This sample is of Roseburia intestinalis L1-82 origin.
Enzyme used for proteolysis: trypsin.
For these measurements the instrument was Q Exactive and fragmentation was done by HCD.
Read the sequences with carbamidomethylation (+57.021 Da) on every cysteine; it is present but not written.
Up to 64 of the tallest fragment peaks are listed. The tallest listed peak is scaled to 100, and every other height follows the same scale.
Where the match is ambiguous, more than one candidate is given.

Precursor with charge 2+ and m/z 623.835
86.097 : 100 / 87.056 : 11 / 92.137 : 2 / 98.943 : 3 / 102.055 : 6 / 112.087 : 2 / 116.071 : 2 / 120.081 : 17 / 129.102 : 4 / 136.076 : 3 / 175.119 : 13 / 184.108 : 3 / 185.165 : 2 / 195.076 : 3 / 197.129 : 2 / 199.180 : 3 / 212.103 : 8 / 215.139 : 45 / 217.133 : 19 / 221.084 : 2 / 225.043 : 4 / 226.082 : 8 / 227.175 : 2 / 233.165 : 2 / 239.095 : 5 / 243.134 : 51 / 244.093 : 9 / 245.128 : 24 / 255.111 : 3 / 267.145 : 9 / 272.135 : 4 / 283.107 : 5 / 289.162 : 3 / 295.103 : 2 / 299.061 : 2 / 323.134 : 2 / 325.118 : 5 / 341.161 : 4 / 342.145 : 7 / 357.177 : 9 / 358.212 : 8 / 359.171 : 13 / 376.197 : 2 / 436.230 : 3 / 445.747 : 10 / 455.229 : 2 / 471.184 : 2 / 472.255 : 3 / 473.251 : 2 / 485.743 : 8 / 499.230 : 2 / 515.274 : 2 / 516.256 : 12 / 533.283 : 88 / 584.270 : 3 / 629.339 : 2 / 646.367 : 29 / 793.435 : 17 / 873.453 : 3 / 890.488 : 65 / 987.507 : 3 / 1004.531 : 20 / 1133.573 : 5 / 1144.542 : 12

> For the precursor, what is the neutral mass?
It comes to 1245.655 Da, via (m/z − 1.00728) × 2.

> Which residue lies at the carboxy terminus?
R, that is, arginine.

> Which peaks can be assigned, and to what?
86.097 is imm. L/I | 87.056 is imm. N | 102.055 is imm. E | 112.087 is imm. R-NH3 | 120.081 is imm. F | 175.119 is y1 | 184.108 is internal-NP-CO | 212.103 is internal-NP | 215.139 is a2 | 217.133 is internal-PF-CO | 226.082 is internal-EN-H2O | 243.134 is b2 | 244.093 is internal-EN | 245.128 is internal-PF | 272.135 is y2-NH3 | 289.162 is y2 | 357.177 is b3 | 358.212 is internal-PFL | 359.171 is internal-NPF | 436.230 is y3 | 445.747 is y7++ | 472.255 is internal-NPFL | 515.274 is y4-H2O | 516.256 is y4-NH3 | 533.283 is y4 | 584.270 is b5-NH3 | 629.339 is y5-NH3 | 646.367 is y5 | 793.435 is y6 | 873.453 is y7-NH3 | 890.488 is y7 | 987.507 is y8-NH3 | 1004.531 is y8 | 1133.573 is y9

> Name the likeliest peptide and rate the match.
IENPFLPFNR (prob. 0.99)

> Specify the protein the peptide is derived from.
Glycosylase (ROSINTL182_08557, C7GF52), residues 177 to 186 (shared; other genes: 2).